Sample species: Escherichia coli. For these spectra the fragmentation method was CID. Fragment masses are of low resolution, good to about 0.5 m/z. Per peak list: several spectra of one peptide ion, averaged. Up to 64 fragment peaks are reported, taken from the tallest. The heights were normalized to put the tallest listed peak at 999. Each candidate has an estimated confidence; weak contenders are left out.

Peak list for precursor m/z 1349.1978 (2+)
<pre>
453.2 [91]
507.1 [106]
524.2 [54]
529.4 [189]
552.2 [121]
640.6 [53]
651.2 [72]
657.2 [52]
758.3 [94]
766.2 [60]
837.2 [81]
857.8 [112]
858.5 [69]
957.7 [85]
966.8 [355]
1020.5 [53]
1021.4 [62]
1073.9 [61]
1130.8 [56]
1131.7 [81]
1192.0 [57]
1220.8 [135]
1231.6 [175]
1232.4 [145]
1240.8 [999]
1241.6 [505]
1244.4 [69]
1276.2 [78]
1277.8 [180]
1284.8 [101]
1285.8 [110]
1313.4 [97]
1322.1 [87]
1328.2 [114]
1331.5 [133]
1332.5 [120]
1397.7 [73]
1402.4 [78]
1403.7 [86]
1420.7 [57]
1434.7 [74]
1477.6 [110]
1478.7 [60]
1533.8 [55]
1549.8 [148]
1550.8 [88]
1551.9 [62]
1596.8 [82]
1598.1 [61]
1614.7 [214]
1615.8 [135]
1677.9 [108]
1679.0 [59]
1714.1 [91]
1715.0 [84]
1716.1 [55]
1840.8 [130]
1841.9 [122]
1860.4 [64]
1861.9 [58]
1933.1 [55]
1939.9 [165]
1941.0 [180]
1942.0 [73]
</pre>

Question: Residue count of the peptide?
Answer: The peptide has 25 residues.

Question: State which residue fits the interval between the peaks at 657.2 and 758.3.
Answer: Subtraction gives 101.1, which matches the residue mass of threonine (T) (101.0).

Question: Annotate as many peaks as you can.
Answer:
529.4,y5
657.2,y6
758.3,y7
1020.5,y9
1277.8,y11
1477.6,y13
1614.7,y14
1714.1,y15
966.8,y17^2
1073.9,y19^2
1244.4,y23^2
453.2,b5
552.2,b6
651.2,b7
837.2,b9
1220.8,b12
1420.7,b14
1549.8,b15
1677.9,b16
1840.8,b17
1939.9,b18
1240.8,b23^2
1276.2,b24^2
1130.8,y10-H2O
1131.7,y10-NH3
1596.8,y14-H2O
957.7,y17-H2O^2
1284.8,y24-H2O^2
1403.7,b14-NH3
524.2,a6
857.8,y15^2 or y8
1478.7,y13+i
1550.8,b15+i
1615.8,y14+i
1679.0,b16+i
1715.0,y15+i
1841.9,b17+i
1941.0,b18+i

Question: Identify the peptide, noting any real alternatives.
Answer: Q[Gln->pyro-Glu]VANGVVDAFVHTVEQYVTKPVDAK
Match confidence: 99%

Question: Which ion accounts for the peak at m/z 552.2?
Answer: It is b6 at m/z 552.2: the first 6 residues (QVANGV), charge 1+.

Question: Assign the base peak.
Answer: mz=1240.8; ion=b23^2; description=the first 23 residues (QVANGVVDAFVHTVEQYVTKPVD), charge 2+

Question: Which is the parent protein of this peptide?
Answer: NADPH-dependent aldehyde reductase YqhD (yqhD, Q46856), residues 187 to 211.